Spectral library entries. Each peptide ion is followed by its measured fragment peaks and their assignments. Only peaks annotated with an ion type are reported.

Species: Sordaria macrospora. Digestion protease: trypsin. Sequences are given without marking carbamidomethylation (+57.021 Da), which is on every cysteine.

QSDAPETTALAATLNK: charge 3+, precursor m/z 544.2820
129.1025 [258] y(1)-H2O; 130.0868 [71] y(1)-NH3; 145.0973 [50] int(TA-CO); 147.1130 [116] y(1)
155.0815 [20] int(TA-H2O); 157.1343 [100] int(AL-CO); 159.0766 [52] int(DA-CO); 173.0920 [63] int(TA)
185.1286 [137] int(AL); 187.0717 [35] int(DA); 187.1443 [41] int(TL-CO); 199.0722 [45] b(2)-NH3
199.1082 [86] int(PE-CO); 215.1396 [62] int(TL); 227.1023 [193] int(PE); 243.1446 [45] y(2)-H2O
244.1291 [175] y(2)-NH3; 256.1653 [19] int(ALA); 261.1563 [350] y(2); 268.1651 [42] int(TAL-H2O)
286.1758 [21] int(TAL); 298.1403 [21] int(APE); 310.1396 [154] int(PET-H2O); 313.1165 [21] b(3)-H2O
314.0977 [93] b(3)-NH3; 328.1504 [91] int(PET); 329.1827 [20] int(TLN); 331.1257 [41] b(3)
357.2130 [100] y(3)-NH3; 374.2399 [149] y(3); 385.1330 [105] b(4)-NH3; 402.1609 [177] b(4)
475.2882 [286] y(4); 499.2160 [65] b(5); 528.3133 [52] y(5)-H2O; 529.2970 [22] y(5)-NH3
546.3246 [496] y(5); 599.3508 [62] y(6)-H2O; 610.2477 [105] b(6)-H2O; 611.2350 [54] b(6)-NH3
617.3624 [999] y(6); 628.2565 [169] b(6); 711.2914 [152] b(7)-H2O; 729.3033 [47] b(7)
730.4471 [643] y(7); 801.4841 [245] y(8); 812.3417 [192] b(8)-H2O; 830.3485 [63] b(8)
883.3785 [165] b(9)-H2O; 884.3640 [37] b(9)-NH3; 901.3873 [140] b(9); 902.5399 [86] y(9)
1003.5765 [25] y(10)
P(correct): 99%

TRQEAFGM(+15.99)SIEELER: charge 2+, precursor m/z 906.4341
175.1187 [69] y(1); 241.1289 [22] b(2)-NH3; 258.1552 [21] b(2); 417.2449 [31] y(3)
515.2576 [24] b(4); 546.2871 [38] y(4); 873.4186 [11] b(8)-CH4SO; 874.4321 [999] prec-CH4SO^2+
897.4257 [38] prec-H2O^2+; 1015.5054 [28] y(9)-CH4SO; 1079.4852 [14] y(9); 1226.5674 [11] y(10)
1233.6136 [36] y(11)-CH4SO; 1266.5615 [16] b(11); 1297.6200 [21] y(11); 1331.6191 [30] b(12)-CH4SO
1395.6074 [19] b(12); 1490.7222 [24] b(13)-H2O; 1554.6902 [14] y(13); 1573.7555 [39] b(14)-CH4SO
1637.7502 [28] b(14)
P(correct): 99%